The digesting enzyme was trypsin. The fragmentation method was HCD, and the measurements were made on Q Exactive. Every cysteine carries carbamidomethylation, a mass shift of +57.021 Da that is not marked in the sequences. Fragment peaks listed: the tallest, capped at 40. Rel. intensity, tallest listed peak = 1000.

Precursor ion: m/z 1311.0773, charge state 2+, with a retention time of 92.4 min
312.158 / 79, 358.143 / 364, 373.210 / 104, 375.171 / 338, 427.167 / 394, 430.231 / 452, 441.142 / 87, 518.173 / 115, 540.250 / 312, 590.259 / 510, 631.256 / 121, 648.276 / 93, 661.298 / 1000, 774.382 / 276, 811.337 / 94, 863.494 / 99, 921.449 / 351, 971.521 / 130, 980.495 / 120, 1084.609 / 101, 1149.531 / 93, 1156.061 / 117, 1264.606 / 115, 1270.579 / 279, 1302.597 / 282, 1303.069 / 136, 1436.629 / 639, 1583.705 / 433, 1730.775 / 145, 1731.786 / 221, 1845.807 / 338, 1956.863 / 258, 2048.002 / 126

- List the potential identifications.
  QVM(ox)CLQDFFGDDDIFIACGPEK (99%)

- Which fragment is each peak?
  y6 at 661.298 | y13 at 1436.629 | y5 at 590.259 | y4 at 430.231 | y14 at 1583.705 | b3-NH3 at 358.143 | y8 at 921.449 | b3 at 375.171 | y16 at 1845.807 | y7 at 774.382 | y15 13C at 1731.786 | y15 at 1730.775 | b5-NH3 at 631.256 | b4-NH3 at 518.173 | y3 at 373.210 | b5 at 648.276

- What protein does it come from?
  Serine/threonine-protein kinase DCLK1 (DCLK1, O15075, Homo sapiens), residues 241 to 262 (not unique: other genes encoding it, 1).

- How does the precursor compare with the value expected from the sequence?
  m/z calculated: 1311.0715. Resulting error: +4.4 ppm.